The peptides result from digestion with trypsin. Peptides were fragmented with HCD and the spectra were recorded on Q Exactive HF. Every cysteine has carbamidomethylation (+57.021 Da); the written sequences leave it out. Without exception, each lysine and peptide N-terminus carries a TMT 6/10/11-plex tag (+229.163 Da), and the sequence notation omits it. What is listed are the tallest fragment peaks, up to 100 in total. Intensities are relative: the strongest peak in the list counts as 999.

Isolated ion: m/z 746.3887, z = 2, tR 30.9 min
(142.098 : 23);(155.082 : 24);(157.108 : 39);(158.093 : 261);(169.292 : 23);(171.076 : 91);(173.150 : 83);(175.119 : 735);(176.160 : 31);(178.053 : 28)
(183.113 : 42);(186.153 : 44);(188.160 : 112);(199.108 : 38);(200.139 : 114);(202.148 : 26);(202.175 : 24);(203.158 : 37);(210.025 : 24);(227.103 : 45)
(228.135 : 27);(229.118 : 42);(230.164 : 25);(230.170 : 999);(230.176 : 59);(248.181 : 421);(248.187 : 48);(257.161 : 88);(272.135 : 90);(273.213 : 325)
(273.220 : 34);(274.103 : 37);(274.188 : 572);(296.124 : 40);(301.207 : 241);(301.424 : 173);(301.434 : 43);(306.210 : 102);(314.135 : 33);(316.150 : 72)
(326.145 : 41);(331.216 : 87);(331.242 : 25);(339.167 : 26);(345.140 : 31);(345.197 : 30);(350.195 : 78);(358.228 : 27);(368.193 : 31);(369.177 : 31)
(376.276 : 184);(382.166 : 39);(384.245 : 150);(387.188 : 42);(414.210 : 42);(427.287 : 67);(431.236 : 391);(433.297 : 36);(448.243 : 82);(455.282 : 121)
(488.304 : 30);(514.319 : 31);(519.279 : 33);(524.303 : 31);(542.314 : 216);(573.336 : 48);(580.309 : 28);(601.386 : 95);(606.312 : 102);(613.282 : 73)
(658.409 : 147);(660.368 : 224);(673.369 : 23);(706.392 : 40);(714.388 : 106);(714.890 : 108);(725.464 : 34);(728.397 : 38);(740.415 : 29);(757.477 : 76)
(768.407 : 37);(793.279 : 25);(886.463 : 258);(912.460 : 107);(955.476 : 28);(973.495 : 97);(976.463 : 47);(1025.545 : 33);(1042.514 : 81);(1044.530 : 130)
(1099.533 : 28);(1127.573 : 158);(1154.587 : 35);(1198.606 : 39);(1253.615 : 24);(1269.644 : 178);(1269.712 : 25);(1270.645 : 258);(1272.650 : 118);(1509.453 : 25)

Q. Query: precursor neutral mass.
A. It is 1490.763 Da, since (m/z − 1.00728) × 2 gives that value.

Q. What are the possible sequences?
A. AM(+15.99)ASPESGLEVR
Certainty: 99%

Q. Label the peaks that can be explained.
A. {"175.119": "y1", "274.188": "y2", "573.336": "y5", "660.368": "y6", "886.463": "y8", "973.495": "y9", "1044.530": "y10", "301.207": "b1", "448.243": "b2", "519.279": "b3", "606.312": "b4", "976.463": "b8", "157.108": "y1-H2O", "158.093": "y1-NH3", "257.161": "y2-NH3", "955.476": "y9-H2O", "1127.573": "y11-CH4SO", "384.245": "b2-CH4SO", "455.282": "b3-CH4SO", "542.314": "b4-CH4SO", "768.407": "b6-CH4SO", "912.460": "b8-CH4SO", "1025.545": "b9-CH4SO", "1154.587": "b10-CH4SO", "273.213": "a1", "714.388": "prec-CH4SO 2+", "274.103": "internal-ESG", "296.124": "internal-SPE-H2O", "314.135": "internal-SPE", "387.188": "internal-ESGL", "613.282": "internal-PESGLE", "230.170": "intact tag", "714.890": "prec-CH4SO 2+ iso1"}

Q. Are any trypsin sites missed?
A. No site was missed.

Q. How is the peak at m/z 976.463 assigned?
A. The peak at m/z 976.463 is assigned to b8, which represents the first 8 residues (AMASPESG), charge 1+.

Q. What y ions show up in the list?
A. y1, y2, y5, y6, y8, y9 and y10.

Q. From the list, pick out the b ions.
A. b1, b2, b3, b4 and b8.